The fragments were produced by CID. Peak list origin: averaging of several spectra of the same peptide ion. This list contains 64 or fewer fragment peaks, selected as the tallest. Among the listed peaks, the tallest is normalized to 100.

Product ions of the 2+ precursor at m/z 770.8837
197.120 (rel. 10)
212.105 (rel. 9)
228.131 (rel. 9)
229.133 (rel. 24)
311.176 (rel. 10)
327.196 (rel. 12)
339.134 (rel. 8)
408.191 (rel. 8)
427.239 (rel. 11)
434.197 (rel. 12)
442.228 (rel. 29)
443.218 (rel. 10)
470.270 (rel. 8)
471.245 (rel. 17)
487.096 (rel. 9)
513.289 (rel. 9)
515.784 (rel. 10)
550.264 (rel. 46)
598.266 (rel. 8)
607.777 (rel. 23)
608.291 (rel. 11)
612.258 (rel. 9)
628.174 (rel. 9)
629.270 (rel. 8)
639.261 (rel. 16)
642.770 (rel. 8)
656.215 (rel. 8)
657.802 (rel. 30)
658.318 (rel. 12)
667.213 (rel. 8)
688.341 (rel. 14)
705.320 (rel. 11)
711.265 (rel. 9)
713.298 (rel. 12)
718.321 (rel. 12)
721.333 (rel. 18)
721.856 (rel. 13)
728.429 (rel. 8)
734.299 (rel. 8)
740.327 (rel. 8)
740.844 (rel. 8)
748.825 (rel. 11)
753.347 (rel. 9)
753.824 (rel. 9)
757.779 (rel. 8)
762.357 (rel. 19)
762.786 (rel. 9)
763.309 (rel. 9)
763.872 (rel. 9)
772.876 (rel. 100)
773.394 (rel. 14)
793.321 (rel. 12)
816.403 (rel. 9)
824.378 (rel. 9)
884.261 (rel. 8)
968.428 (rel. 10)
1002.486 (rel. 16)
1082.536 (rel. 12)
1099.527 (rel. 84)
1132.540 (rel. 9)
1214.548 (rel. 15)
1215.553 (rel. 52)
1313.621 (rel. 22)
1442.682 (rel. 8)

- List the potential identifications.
  * VQVDPGEQDQVAQK | 99%

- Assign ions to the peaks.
  1099.527	y(10)
550.264	y(10)^2
442.228	b(4)
607.777	y(11)^2
1313.621	y(12)
762.357	prec-NH3^2
721.333	y(13)^2
1002.486	y(9)
1214.548	y(11)
688.341	y(6)
327.196	b(3)
1082.536	y(10)-NH3
968.428	b(9)
816.403	y(7)
228.131	b(2)

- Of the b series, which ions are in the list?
  b2, b3, b4 and b9.